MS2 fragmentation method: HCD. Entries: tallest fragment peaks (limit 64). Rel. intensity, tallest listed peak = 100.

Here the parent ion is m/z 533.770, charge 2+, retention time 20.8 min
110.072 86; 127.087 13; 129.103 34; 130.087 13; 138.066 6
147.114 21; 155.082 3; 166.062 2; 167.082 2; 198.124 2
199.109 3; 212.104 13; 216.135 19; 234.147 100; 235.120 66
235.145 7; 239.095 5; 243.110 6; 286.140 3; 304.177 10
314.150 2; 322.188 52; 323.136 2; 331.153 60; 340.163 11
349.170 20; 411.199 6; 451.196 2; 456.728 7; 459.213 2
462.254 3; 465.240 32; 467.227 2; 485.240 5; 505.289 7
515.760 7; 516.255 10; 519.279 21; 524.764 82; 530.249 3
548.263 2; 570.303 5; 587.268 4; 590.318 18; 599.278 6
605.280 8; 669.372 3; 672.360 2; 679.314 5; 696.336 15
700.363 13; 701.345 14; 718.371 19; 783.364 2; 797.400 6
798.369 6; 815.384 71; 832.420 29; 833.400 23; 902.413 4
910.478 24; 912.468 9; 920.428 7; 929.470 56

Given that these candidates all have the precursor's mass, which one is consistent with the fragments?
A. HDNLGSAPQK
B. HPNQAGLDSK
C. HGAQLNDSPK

Candidate B. Per candidate, the matched b and y ions number 4 for A, 15 for B and 4 for C.

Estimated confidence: near certain, 99%
Interpreted peaks:
147.114,y1 +K
234.147,y2 +S
349.170,y3 +D
462.254,y4 +L
519.279,y5 +G
590.318,y6 +A
832.420,y8 +NQ
929.470,y9 +P
465.240,y9^2+
235.120,b2 +HP
548.263,b5 +NQA
605.280,b6 +G
718.371,b7 +L
833.400,b8 +D
920.428,b9 +S
129.103,y1-H2O
130.087,y1-NH3
216.135,y2-H2O
456.728,y9-NH3^2+
331.153,b3-H2O
459.213,b4-H2O
530.249,b5-H2O
587.268,b6-H2O
700.363,b7-H2O
701.345,b7-NH3
815.384,b8-H2O
902.413,b9-H2O
524.764,p-H2O^2+
212.104,int PN
243.110,int NQ
286.140,int GLD
314.150,int NQA
340.163,int PNQ
411.199,int PNQA
110.072,imm(H)